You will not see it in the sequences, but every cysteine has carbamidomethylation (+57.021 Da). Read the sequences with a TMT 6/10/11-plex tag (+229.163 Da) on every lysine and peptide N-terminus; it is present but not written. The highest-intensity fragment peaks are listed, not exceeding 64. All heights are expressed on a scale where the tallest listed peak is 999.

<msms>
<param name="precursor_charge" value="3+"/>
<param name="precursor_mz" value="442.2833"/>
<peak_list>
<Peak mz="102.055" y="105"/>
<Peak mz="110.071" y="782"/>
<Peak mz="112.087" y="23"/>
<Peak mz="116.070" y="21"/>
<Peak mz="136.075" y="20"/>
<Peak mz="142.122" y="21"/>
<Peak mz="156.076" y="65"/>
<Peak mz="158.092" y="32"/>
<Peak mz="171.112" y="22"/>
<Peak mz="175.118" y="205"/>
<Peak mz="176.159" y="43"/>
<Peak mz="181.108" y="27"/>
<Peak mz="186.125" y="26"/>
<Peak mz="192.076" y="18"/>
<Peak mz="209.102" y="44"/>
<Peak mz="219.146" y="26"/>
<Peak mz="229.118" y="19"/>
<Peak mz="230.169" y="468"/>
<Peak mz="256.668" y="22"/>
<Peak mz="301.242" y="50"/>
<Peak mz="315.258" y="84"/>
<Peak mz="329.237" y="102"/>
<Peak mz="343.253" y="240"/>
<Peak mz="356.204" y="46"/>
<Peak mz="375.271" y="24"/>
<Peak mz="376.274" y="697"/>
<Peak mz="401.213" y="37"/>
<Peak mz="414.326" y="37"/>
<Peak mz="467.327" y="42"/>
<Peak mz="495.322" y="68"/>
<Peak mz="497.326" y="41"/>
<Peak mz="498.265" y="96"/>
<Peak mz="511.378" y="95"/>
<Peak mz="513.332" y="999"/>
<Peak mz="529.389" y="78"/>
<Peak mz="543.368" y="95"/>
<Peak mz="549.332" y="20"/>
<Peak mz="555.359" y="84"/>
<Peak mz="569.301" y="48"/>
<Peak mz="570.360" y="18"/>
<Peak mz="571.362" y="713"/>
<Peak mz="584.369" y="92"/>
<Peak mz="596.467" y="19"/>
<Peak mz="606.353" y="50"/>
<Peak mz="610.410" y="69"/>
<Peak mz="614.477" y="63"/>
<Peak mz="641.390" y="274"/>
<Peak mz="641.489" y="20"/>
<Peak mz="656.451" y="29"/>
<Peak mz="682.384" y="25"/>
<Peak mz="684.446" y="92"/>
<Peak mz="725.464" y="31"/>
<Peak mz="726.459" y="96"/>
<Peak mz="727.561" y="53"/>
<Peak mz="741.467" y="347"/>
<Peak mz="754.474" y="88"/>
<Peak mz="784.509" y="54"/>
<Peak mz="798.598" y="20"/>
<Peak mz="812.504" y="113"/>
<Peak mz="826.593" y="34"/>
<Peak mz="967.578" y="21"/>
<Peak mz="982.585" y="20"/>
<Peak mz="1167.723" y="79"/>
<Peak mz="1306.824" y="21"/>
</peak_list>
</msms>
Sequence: LVEIGAHK, probability 0.99
Molecular formula: C55[13C]8H107N13[15N]2O15 | Precursor error: +0.0 ppm | Share of listed intensity explained: 74% | Backbone bonds with an ion: 6 of 7 | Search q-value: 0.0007 | Protein: Uncharacterized protein (NEMVEDRAFT_v1g238452, A7RI49) | Protein positions: 316-323 | Species: Nematostella vectensis | Stretches of unproven order: V2-E3
Assignments: 376.274 (y1); 513.332 (y2); 584.369 (y3); 641.390 (y4); 754.474 (y5); 982.585 (y7); 343.253 (b1); 571.362 (b3); 684.446 (b4); 741.467 (b5); 812.504 (b6); 495.322 (y2-H2O); 315.258 (a1); 414.326 (a2); 543.368 (a3); 656.451 (a4); 784.509 (a6); 171.112 (int(IG)); 181.108 (int(AH-CO)); 209.102 (int(AH)); 229.118 (int(VE)); 102.055 (imm E); 110.071 (imm H); 230.169 (tag ion)

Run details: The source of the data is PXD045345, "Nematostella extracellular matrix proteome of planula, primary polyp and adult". Biological source: Nematostella vectensis. Conditions of this sample: material: decellularized mesoglea (extracellular matrix). Protease: trypsin. For these measurements the instrument was Q Exactive.